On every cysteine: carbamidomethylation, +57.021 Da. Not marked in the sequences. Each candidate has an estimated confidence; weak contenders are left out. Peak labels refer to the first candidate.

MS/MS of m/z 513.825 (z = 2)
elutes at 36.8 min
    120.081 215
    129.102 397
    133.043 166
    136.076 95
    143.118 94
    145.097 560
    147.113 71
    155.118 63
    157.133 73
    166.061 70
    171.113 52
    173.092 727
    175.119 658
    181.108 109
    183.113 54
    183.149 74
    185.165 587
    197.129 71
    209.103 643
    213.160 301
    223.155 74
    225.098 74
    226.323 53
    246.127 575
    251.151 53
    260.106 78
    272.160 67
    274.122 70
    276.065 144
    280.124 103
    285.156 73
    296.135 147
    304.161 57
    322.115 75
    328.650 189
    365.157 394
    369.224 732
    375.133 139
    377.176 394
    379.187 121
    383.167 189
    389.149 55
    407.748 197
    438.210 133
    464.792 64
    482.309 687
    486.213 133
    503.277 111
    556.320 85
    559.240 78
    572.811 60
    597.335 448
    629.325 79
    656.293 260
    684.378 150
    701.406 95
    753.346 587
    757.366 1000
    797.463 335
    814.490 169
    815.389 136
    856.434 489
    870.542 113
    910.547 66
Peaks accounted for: 175.119 [y1] | 185.165 [a2] | 213.160 [b2] | 407.748 [y6²⁺] | 556.320 [y4-NH3] | 684.378 [y5-NH3] | 701.406 [y5] | 797.463 [y6-NH3] | 814.490 [y6] | 910.547 [y7-NH3]
Best hit: VILQELRR, probability 90%
Formula: C45H83N15O12
Intensity explained: 18%
Bond coverage: 3 of 7
Order taken from the database: V1-I2, Q4-R7

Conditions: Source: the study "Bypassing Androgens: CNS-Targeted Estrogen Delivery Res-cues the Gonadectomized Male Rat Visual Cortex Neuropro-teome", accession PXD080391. The sample originates from Rattus norvegicus. The sample: strain: Brown Norway; material: visual cortex; treatment: orchiectomy. Protease used: trypsin. MS instrument: Orbitrap Exploris 480.